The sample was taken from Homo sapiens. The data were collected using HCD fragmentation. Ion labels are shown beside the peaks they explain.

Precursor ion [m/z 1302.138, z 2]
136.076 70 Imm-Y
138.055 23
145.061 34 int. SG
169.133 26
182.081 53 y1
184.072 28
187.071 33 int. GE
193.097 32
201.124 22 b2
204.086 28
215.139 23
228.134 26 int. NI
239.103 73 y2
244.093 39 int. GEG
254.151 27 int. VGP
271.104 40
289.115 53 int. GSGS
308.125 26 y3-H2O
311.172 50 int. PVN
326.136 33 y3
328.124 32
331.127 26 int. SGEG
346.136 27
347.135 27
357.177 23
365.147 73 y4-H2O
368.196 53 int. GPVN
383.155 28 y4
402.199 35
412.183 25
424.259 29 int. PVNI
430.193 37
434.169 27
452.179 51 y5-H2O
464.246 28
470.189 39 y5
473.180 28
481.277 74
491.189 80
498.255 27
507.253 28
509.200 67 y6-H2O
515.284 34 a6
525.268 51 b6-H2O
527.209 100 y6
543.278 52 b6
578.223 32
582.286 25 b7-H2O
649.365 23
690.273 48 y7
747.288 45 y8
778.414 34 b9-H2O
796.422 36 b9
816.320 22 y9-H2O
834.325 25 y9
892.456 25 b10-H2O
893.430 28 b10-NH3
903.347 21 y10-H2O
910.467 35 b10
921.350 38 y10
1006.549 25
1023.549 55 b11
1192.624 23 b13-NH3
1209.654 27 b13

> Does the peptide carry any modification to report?
No, none to report.

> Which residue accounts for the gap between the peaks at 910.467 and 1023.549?
The gap is 113.082, which matches leucine or isoleucine (L/I), residue mass 113.084.

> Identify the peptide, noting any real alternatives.
LSGEGVGPVNISVVTSSVSSGYGSGSGY (99%)

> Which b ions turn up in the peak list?
b2, b6, b9, b10, b11 and b13.